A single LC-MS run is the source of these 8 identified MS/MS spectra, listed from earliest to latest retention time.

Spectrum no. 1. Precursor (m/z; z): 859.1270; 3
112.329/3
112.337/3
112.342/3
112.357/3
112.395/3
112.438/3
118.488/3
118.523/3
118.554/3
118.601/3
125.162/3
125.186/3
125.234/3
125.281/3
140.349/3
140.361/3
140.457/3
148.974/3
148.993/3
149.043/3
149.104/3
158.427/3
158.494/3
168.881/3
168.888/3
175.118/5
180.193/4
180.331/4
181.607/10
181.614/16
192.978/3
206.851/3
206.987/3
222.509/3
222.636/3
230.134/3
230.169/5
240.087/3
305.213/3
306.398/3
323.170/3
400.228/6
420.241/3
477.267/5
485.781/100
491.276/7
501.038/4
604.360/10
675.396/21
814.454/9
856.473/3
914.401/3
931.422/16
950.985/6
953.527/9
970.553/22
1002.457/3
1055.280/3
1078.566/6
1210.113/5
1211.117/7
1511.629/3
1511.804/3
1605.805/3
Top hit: (tmtpro)-DALAPPQANGGPPDPGFLRPQR
Confidence: 0.90
Protein match: Myotubularin-related protein 5 (SBF1, O95248); Position in protein: 1303-1324; Measured neutral mass: 2574.359 Da; Order not fixed by the main ion series: P5-D14, P15-R19, P20-Q21
Matched peaks:
112.329/3 [unassigned]
112.337/3 [unassigned]
112.342/3 [unassigned]
112.357/3 [unassigned]
112.395/3 [unassigned]
112.438/3 [unassigned]
118.488/3 [unassigned]
118.523/3 [unassigned]
118.554/3 [unassigned]
118.601/3 [unassigned]
125.162/3 [unassigned]
125.186/3 [unassigned]
125.234/3 [unassigned]
125.281/3 [unassigned]
140.349/3 [unassigned]
140.361/3 [unassigned]
140.457/3 [unassigned]
148.974/3 [unassigned]
148.993/3 [unassigned]
149.043/3 [unassigned]
149.104/3 [unassigned]
158.427/3 [unassigned]
158.494/3 [unassigned]
168.881/3 [unassigned]
168.888/3 [unassigned]
175.118/5 [y1]
180.193/4 [unassigned]
180.331/4 [unassigned]
181.607/10 [unassigned]
181.614/16 [unassigned]
192.978/3 [unassigned]
206.851/3 [unassigned]
206.987/3 [unassigned]
222.509/3 [unassigned]
222.636/3 [unassigned]
230.134/3 [unassigned]
230.169/5 [unassigned]
240.087/3 [unassigned]
305.213/3 [cleaved tag]
306.398/3 [unassigned]
323.170/3 [internal PPQ]
400.228/6 [y3]
420.241/3 [b1]
477.267/5 [y8-NH3++]
485.781/100 [y8++]
491.276/7 [b2]
501.038/4 [unassigned]
604.360/10 [b3]
675.396/21 [b4]
814.454/9 [unassigned]
856.473/3 [y7-NH3]
914.401/3 [unassigned]
931.422/16 [unassigned]
950.985/6 [y18++]
953.527/9 [y8-NH3]
970.553/22 [y8]
1002.457/3 [unassigned]
1055.280/3 [unassigned]
1078.566/6 [y21++]
1210.113/5 [unassigned]
1211.117/7 [unassigned]
1511.629/3 [unassigned]
1511.804/3 [unassigned]
1605.805/3 [b14]

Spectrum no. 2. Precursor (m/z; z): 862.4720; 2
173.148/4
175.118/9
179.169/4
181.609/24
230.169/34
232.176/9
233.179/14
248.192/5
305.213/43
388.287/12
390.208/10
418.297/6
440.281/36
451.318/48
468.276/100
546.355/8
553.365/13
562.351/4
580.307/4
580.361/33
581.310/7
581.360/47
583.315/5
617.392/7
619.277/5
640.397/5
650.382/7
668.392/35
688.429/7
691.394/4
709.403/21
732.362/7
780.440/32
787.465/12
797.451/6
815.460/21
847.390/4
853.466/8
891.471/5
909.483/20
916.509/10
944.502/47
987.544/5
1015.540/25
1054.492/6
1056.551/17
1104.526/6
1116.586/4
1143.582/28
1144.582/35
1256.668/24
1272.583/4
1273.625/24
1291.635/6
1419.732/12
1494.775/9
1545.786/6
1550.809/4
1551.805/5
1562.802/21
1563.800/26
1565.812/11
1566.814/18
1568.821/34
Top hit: (tmtpro)-YLSFEAEEK(tmtpro)
Confidence: 0.99
Protein match: Pogo transposable element with ZNF domain (POGZ, Q7Z3K3); Position in protein: 1022-1030; Measured neutral mass: 1722.929 Da; Order not fixed by the main ion series: none
Matched peaks:
173.148/4 [unassigned]
175.118/9 [unassigned]
179.169/4 [unassigned]
181.609/24 [unassigned]
230.169/34 [unassigned]
232.176/9 [unassigned]
233.179/14 [unassigned]
248.192/5 [unassigned]
305.213/43 [cleaved tag]
388.287/12 [unassigned]
390.208/10 [unassigned]
418.297/6 [unassigned]
440.281/36 [a1]
451.318/48 [y1]
468.276/100 [b1]
546.355/8 [unassigned]
553.365/13 [a2]
562.351/4 [y2-H2O]
580.307/4 [unassigned]
580.361/33 [y2]
581.310/7 [unassigned]
581.360/47 [b2]
583.315/5 [unassigned]
617.392/7 [unassigned]
619.277/5 [unassigned]
640.397/5 [a3]
650.382/7 [b3-H2O]
668.392/35 [b3]
688.429/7 [unassigned]
691.394/4 [y3-H2O]
709.403/21 [y3]
732.362/7 [unassigned]
780.440/32 [y4]
787.465/12 [a4]
797.451/6 [b4-H2O]
815.460/21 [b4]
847.390/4 [unassigned]
853.466/8 [prec-H2O++]
891.471/5 [y5-H2O]
909.483/20 [y5]
916.509/10 [a5]
944.502/47 [b5]
987.544/5 [a6]
1015.540/25 [b6]
1054.492/6 [unassigned]
1056.551/17 [y6]
1104.526/6 [unassigned]
1116.586/4 [a7]
1143.582/28 [y7]
1144.582/35 [b7]
1256.668/24 [y8]
1272.583/4 [unassigned]
1273.625/24 [b8]
1291.635/6 [unassigned]
1419.732/12 [unassigned]
1494.775/9 [unassigned]
1545.786/6 [unassigned]
1550.809/4 [unassigned]
1551.805/5 [unassigned]
1562.802/21 [unassigned]
1563.800/26 [unassigned]
1565.812/11 [unassigned]
1566.814/18 [unassigned]
1568.821/34 [unassigned]

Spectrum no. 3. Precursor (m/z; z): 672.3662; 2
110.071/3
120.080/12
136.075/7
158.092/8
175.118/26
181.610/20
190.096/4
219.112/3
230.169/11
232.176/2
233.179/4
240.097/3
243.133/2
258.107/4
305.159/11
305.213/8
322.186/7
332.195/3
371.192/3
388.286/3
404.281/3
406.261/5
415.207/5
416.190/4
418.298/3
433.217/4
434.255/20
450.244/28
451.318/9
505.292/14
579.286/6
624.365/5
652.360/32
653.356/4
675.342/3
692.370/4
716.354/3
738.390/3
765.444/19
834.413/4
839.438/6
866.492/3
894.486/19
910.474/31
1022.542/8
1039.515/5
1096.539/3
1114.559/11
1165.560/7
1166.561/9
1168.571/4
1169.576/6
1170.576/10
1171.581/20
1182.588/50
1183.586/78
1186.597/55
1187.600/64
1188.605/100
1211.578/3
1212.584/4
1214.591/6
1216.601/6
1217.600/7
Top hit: (tmtpro)-EAFLEQFR
Confidence: 0.99
Protein match: Tubulin gamma-1 chain (TUBG1, P23258); Position in protein: 402-409; Measured neutral mass: 1342.718 Da; Order not fixed by the main ion series: none
Matched peaks:
110.071/3 [unassigned]
120.080/12 [immonium F]
136.075/7 [unassigned]
158.092/8 [y1-NH3]
175.118/26 [y1]
181.610/20 [unassigned]
190.096/4 [unassigned]
219.112/3 [unassigned]
230.169/11 [unassigned]
232.176/2 [unassigned]
233.179/4 [unassigned]
240.097/3 [unassigned]
243.133/2 [unassigned]
258.107/4 [unassigned]
305.159/11 [y2-NH3]
305.213/8 [cleaved tag]
322.186/7 [y2]
332.195/3 [internal AFL]
371.192/3 [internal LEQ]
388.286/3 [unassigned]
404.281/3 [unassigned]
406.261/5 [a1]
415.207/5 [unassigned]
416.190/4 [unassigned]
418.298/3 [unassigned]
433.217/4 [y3-NH3]
434.255/20 [b1]
450.244/28 [y3]
451.318/9 [unassigned]
505.292/14 [b2]
579.286/6 [y4]
624.365/5 [a3]
652.360/32 [b3]
653.356/4 [unassigned]
675.342/3 [y5-NH3]
692.370/4 [y5]
716.354/3 [unassigned]
738.390/3 [unassigned]
765.444/19 [b4]
834.413/4 [unassigned]
839.438/6 [y6]
866.492/3 [a5]
894.486/19 [b5]
910.474/31 [y7]
1022.542/8 [b6]
1039.515/5 [unassigned]
1096.539/3 [unassigned]
1114.559/11 [unassigned]
1165.560/7 [unassigned]
1166.561/9 [unassigned]
1168.571/4 [unassigned]
1169.576/6 [unassigned]
1170.576/10 [unassigned]
1171.581/20 [unassigned]
1182.588/50 [unassigned]
1183.586/78 [unassigned]
1186.597/55 [unassigned]
1187.600/64 [unassigned]
1188.605/100 [unassigned]
1211.578/3 [unassigned]
1212.584/4 [unassigned]
1214.591/6 [unassigned]
1216.601/6 [unassigned]
1217.600/7 [unassigned]

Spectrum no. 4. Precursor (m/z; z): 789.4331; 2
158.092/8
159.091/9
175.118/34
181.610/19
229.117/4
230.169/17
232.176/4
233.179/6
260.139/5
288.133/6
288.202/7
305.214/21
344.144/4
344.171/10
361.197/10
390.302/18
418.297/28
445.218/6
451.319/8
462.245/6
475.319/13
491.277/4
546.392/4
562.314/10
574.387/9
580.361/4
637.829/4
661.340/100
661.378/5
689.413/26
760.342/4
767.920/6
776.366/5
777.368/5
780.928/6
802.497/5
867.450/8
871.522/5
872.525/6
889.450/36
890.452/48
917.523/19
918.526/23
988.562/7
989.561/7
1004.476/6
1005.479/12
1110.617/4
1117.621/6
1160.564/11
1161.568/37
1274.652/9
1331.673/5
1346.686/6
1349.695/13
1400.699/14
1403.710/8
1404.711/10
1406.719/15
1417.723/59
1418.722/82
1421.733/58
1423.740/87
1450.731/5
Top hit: (tmtpro)-LGVDLDAQTWR
Confidence: 0.99
Protein match: Trifunctional purine biosynthetic protein adenosine-3 (GART, P22102); Position in protein: 698-708; Measured neutral mass: 1576.852 Da; Order not fixed by the main ion series: none
Matched peaks:
158.092/8 [y1-NH3]
159.091/9 [immonium W]
175.118/34 [y1]
181.610/19 [unassigned]
229.117/4 [unassigned]
230.169/17 [unassigned]
232.176/4 [unassigned]
233.179/6 [unassigned]
260.139/5 [unassigned]
288.133/6 [unassigned]
288.202/7 [unassigned]
305.214/21 [cleaved tag]
344.144/4 [internal DLD]
344.171/10 [y2-NH3]
361.197/10 [y2]
390.302/18 [a1]
418.297/28 [b1]
445.218/6 [y3-NH3]
451.319/8 [unassigned]
462.245/6 [y3]
475.319/13 [b2]
491.277/4 [unassigned]
546.392/4 [a3]
562.314/10 [unassigned]
574.387/9 [b3]
580.361/4 [unassigned]
637.829/4 [unassigned]
661.340/100 [y5]
661.378/5 [unassigned]
689.413/26 [b4]
760.342/4 [unassigned]
767.920/6 [unassigned]
776.366/5 [y6]
777.368/5 [unassigned]
780.928/6 [unassigned]
802.497/5 [b5]
867.450/8 [unassigned]
871.522/5 [unassigned]
872.525/6 [unassigned]
889.450/36 [y7]
890.452/48 [unassigned]
917.523/19 [b6]
918.526/23 [unassigned]
988.562/7 [b7]
989.561/7 [b7 isotope]
1004.476/6 [y8]
1005.479/12 [unassigned]
1110.617/4 [unassigned]
1117.621/6 [unassigned]
1160.564/11 [y10]
1161.568/37 [unassigned]
1274.652/9 [unassigned]
1331.673/5 [unassigned]
1346.686/6 [unassigned]
1349.695/13 [unassigned]
1400.699/14 [unassigned]
1403.710/8 [unassigned]
1404.711/10 [unassigned]
1406.719/15 [unassigned]
1417.723/59 [unassigned]
1418.722/82 [unassigned]
1421.733/58 [unassigned]
1423.740/87 [unassigned]
1450.731/5 [unassigned]

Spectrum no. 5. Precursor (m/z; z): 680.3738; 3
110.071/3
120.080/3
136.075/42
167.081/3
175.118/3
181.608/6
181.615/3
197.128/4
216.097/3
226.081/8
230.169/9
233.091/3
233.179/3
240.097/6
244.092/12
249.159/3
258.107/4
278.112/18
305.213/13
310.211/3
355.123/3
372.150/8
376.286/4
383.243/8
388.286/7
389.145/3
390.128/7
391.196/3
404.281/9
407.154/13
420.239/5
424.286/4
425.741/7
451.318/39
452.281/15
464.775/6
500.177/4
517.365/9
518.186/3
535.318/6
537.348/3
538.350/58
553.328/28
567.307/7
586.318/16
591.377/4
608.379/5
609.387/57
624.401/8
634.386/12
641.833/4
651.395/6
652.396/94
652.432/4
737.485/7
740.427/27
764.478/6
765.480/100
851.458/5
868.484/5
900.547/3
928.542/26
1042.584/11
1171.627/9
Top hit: (tmtpro)-FTVIYNEQMASK(tmtpro)
Confidence: 0.99
Protein match: Thiol S-methyltransferase TMT1A (TMT1A, Q9H8H3); Position in protein: 43-54; Measured neutral mass: 2038.100 Da; Order not fixed by the main ion series: none
Matched peaks:
110.071/3 [unassigned]
120.080/3 [immonium F]
136.075/42 [immonium Y]
167.081/3 [unassigned]
175.118/3 [unassigned]
181.608/6 [unassigned]
181.615/3 [unassigned]
197.128/4 [unassigned]
216.097/3 [internal NE-CO]
226.081/8 [internal NE-H2O]
230.169/9 [unassigned]
233.091/3 [unassigned]
233.179/3 [unassigned]
240.097/6 [internal EQ-H2O]
244.092/12 [internal NE]
249.159/3 [unassigned]
258.107/4 [internal EQ]
278.112/18 [internal YN]
305.213/13 [cleaved tag]
310.211/3 [unassigned]
355.123/3 [unassigned]
372.150/8 [internal NEQ]
376.286/4 [unassigned]
383.243/8 [unassigned]
388.286/7 [unassigned]
389.145/3 [internal EQM]
390.128/7 [unassigned]
391.196/3 [internal IYN]
404.281/9 [unassigned]
407.154/13 [internal YNE]
420.239/5 [unassigned]
424.286/4 [a1]
425.741/7 [y5-H2O++]
451.318/39 [y1]
452.281/15 [b1]
464.775/6 [unassigned]
500.177/4 [unassigned]
517.365/9 [unassigned]
518.186/3 [unassigned]
535.318/6 [b2-H2O]
537.348/3 [unassigned]
538.350/58 [y2]
553.328/28 [b2]
567.307/7 [unassigned]
586.318/16 [unassigned]
591.377/4 [y3-H2O]
608.379/5 [unassigned]
609.387/57 [y3]
624.401/8 [a3]
634.386/12 [b3-H2O]
641.833/4 [unassigned]
651.395/6 [unassigned]
652.396/94 [b3]
652.432/4 [unassigned]
737.485/7 [a4]
740.427/27 [y4]
764.478/6 [unassigned]
765.480/100 [b4]
851.458/5 [y5-NH3]
868.484/5 [y5]
900.547/3 [a5]
928.542/26 [b5]
1042.584/11 [b6]
1171.627/9 [b7]

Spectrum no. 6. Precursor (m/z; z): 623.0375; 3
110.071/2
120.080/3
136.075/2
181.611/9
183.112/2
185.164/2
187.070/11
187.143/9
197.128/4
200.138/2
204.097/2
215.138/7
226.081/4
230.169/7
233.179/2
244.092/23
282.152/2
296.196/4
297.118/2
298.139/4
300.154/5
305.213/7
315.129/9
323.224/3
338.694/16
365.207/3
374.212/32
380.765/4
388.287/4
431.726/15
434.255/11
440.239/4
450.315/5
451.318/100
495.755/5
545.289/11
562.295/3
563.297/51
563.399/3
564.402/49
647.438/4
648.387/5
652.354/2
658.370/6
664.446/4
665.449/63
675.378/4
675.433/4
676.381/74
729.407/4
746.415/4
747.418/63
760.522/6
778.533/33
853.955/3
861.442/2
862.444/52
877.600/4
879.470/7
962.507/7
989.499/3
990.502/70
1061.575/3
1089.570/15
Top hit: (tmtpro)-EELADQVLTLK(tmtpro)
Confidence: 0.99
Protein match: E3 ubiquitin-protein ligase BRE1A (RNF20, Q5VTR2); Position in protein: 782-792; Measured neutral mass: 1866.091 Da; Order not fixed by the main ion series: none
Matched peaks:
110.071/2 [unassigned]
120.080/3 [unassigned]
136.075/2 [unassigned]
181.611/9 [unassigned]
183.112/2 [unassigned]
185.164/2 [unassigned]
187.070/11 [internal AD]
187.143/9 [internal LT-CO]
197.128/4 [internal LT-H2O]
200.138/2 [unassigned]
204.097/2 [unassigned]
215.138/7 [internal LT]
226.081/4 [unassigned]
230.169/7 [unassigned]
233.179/2 [unassigned]
244.092/23 [internal DQ]
282.152/2 [unassigned]
296.196/4 [unassigned]
297.118/2 [unassigned]
298.139/4 [unassigned]
300.154/5 [internal LAD]
305.213/7 [cleaved tag]
315.129/9 [internal ADQ]
323.224/3 [unassigned]
338.694/16 [unassigned]
365.207/3 [unassigned]
374.212/32 [unassigned]
380.765/4 [y4-H2O++]
388.287/4 [unassigned]
431.726/15 [unassigned]
434.255/11 [b1]
440.239/4 [unassigned]
450.315/5 [unassigned]
451.318/100 [y1]
495.755/5 [unassigned]
545.289/11 [b2-H2O]
562.295/3 [unassigned]
563.297/51 [b2]
563.399/3 [unassigned]
564.402/49 [y2]
647.438/4 [y3-H2O]
648.387/5 [a3]
652.354/2 [unassigned]
658.370/6 [b3-H2O]
664.446/4 [unassigned]
665.449/63 [y3]
675.378/4 [unassigned]
675.433/4 [unassigned]
676.381/74 [b3]
729.407/4 [b4-H2O]
746.415/4 [unassigned]
747.418/63 [b4]
760.522/6 [y4-H2O]
778.533/33 [y4]
853.955/3 [unassigned]
861.442/2 [unassigned]
862.444/52 [b5]
877.600/4 [y5]
879.470/7 [unassigned]
962.507/7 [a6]
989.499/3 [unassigned]
990.502/70 [b6]
1061.575/3 [a7]
1089.570/15 [b7]

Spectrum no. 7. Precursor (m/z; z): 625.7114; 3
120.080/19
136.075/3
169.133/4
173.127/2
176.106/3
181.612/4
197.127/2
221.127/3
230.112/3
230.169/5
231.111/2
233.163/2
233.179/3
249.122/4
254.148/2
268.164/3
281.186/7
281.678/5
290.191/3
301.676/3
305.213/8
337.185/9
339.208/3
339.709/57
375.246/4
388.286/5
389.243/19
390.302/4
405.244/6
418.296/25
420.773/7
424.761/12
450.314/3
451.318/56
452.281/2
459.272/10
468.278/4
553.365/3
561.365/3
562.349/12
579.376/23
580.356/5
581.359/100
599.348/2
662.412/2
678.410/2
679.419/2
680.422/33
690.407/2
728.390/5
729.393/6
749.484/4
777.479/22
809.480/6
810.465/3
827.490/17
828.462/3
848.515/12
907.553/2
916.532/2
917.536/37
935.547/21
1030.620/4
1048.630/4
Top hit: (tmtpro)-LYPVASLFTQK(tmtpro)
Confidence: 0.99
Protein match: Pyruvate dehydrogenase phosphatase regulatory subunit, mitochondrial (PDPR, Q8NCN5); Position in protein: 855-865; Measured neutral mass: 1874.112 Da; Order not fixed by the main ion series: none
Matched peaks:
120.080/19 [immonium F]
136.075/3 [immonium Y]
169.133/4 [internal PV-CO]
173.127/2 [unassigned]
176.106/3 [unassigned]
181.612/4 [unassigned]
197.127/2 [internal PV]
221.127/3 [internal FT-CO]
230.112/3 [internal TQ]
230.169/5 [unassigned]
231.111/2 [internal FT-H2O]
233.163/2 [unassigned]
233.179/3 [unassigned]
249.122/4 [internal FT]
254.148/2 [unassigned]
268.164/3 [internal PVA]
281.186/7 [unassigned]
281.678/5 [y2-NH3++]
290.191/3 [y2++]
301.676/3 [unassigned]
305.213/8 [cleaved tag]
337.185/9 [unassigned]
339.208/3 [unassigned]
339.709/57 [unassigned]
375.246/4 [unassigned]
388.286/5 [unassigned]
389.243/19 [unassigned]
390.302/4 [a1]
405.244/6 [y4-H2O++]
418.296/25 [b1]
420.773/7 [unassigned]
424.761/12 [unassigned]
450.314/3 [unassigned]
451.318/56 [y1]
452.281/2 [unassigned]
459.272/10 [unassigned]
468.278/4 [internal PVASL]
553.365/3 [a2]
561.365/3 [y2-H2O]
562.349/12 [y2-NH3]
579.376/23 [y2]
580.356/5 [unassigned]
581.359/100 [b2]
599.348/2 [unassigned]
662.412/2 [y3-H2O]
678.410/2 [b3]
679.419/2 [unassigned]
680.422/33 [y3]
690.407/2 [unassigned]
728.390/5 [unassigned]
729.393/6 [unassigned]
749.484/4 [a4]
777.479/22 [b4]
809.480/6 [y4-H2O]
810.465/3 [y4-NH3]
827.490/17 [y4]
828.462/3 [unassigned]
848.515/12 [b5]
907.553/2 [a6]
916.532/2 [unassigned]
917.536/37 [b6-H2O]
935.547/21 [b6]
1030.620/4 [b7-H2O]
1048.630/4 [b7]

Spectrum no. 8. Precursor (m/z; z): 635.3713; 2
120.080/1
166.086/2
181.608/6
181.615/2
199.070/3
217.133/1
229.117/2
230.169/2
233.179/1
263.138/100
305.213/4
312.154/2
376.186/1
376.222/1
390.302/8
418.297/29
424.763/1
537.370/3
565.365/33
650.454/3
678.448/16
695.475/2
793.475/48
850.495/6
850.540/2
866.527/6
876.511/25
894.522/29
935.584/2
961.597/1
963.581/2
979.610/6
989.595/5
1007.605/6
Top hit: (tmtpro)-LFLDTLPF
Confidence: 0.99
Measured neutral mass: 1268.728 Da; Order not fixed by the main ion series: none
Matched peaks:
120.080/1 [immonium F]
166.086/2 [y1]
181.608/6 [unassigned]
181.615/2 [unassigned]
199.070/3 [unassigned]
217.133/1 [unassigned]
229.117/2 [internal LD]
230.169/2 [unassigned]
233.179/1 [unassigned]
263.138/100 [y2]
305.213/4 [cleaved tag]
312.154/2 [unassigned]
376.186/1 [internal FLD]
376.222/1 [y3]
390.302/8 [a1]
418.297/29 [b1]
424.763/1 [unassigned]
537.370/3 [a2]
565.365/33 [b2]
650.454/3 [a3]
678.448/16 [b3]
695.475/2 [unassigned]
793.475/48 [b4]
850.495/6 [unassigned]
850.540/2 [unassigned]
866.527/6 [a5]
876.511/25 [b5-H2O]
894.522/29 [b5]
935.584/2 [unassigned]
961.597/1 [unassigned]
963.581/2 [unassigned]
979.610/6 [a6]
989.595/5 [b6-H2O]
1007.605/6 [b6]

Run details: The sample derives from Homo sapiens. Conditions of this sample: material: Merkel cell carcinoma cells. The digestion used trypsin. The measurements used Orbitrap Eclipse as the mass spectrometer and HCD for fragmentation.